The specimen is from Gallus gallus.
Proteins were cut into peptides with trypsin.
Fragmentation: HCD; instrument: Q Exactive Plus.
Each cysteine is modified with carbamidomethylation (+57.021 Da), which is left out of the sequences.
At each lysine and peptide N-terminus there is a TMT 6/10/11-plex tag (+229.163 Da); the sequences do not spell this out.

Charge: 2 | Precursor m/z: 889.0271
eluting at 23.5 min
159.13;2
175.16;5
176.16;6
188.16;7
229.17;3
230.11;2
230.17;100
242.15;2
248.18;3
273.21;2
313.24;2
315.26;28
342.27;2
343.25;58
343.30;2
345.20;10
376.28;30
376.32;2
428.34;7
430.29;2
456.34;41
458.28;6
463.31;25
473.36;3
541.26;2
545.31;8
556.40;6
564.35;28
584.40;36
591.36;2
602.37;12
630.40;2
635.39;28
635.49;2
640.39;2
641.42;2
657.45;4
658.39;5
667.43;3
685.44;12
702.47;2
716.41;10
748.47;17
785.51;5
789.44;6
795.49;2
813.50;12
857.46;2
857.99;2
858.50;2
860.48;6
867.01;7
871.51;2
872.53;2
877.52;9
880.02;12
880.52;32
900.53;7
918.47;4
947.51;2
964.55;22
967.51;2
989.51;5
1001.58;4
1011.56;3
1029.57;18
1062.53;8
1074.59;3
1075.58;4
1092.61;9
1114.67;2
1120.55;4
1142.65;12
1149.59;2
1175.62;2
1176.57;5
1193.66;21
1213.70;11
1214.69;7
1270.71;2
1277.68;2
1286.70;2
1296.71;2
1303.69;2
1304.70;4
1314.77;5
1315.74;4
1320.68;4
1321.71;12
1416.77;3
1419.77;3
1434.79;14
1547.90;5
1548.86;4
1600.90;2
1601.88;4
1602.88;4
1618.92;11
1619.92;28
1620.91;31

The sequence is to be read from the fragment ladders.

For the precursor at m/z 889.0271 in charge state 2+, the neutral mass is 1776.040 Da.

y-ion series, C-terminus onward, starting at 19.018 (water plus a proton):
y1 376.28: +357.26 = K(+229.16)
y2 463.31: +87.03 = S
y3 564.35: +101.04 = T
y4 635.39: +71.04 = A
y5 748.47: +113.08 = L/I
y6 877.52: +129.05 = E
y7 964.55: +87.03 = S
y8 1092.61: +128.06 = Q
y9 1193.66: +101.05 = T
y10 1321.71: +128.05 = Q
y11 1434.79: +113.08 = L/I
What is left from the last y ion to MH+: 342.26 = L/I with the terminal +229.16

Here is the b series, read from the N-terminus and starting from a proton (1.007):
b1 343.25: +342.24 = L/I with the terminal +229.16
b2 456.34: +113.09 = L/I
b3 584.40: +128.06 = Q
b4 685.44: +101.04 = T
b5 813.50: +128.06 = Q
b6 900.53: +87.03 = S
b7 1029.57: +129.04 = E
b8 1142.65: +113.08 = L/I
b9 1213.70: +71.05 = A
Gap from the last b ion to MH+ - H2O: 545.34 = a stretch that the mass alone does not identify

LLQTQSELATSK matches; calculated mass 1776.040 Da. The mass differences alone cannot distinguish L from I.

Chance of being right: 99%
Peak annotations:
230.11	internal QT
230.17	tag ion
242.15	internal LQ
315.26	a1
343.25	b1
376.28	y1
428.34	a2
456.34	b2
463.31	y2
556.40	a3
564.35	y3
584.40	b3
635.39	y4
657.45	a4
667.43	b4-H2O
685.44	b4
748.47	y5
785.51	a5
795.49	b5-H2O
813.50	b5
872.53	a6
877.52	y6
880.02	parent-H2O^2
880.52	parent-NH3^2
900.53	b6
947.51	y7-NH3
964.55	y7
1001.58	a7
1011.56	b7-H2O
1029.57	b7
1074.59	y8-H2O
1075.58	y8-NH3
1092.61	y8
1114.67	a8
1142.65	b8
1193.66	y9
1213.70	b9
1303.69	y10-H2O
1304.70	y10-NH3
1321.71	y10
1434.79	y11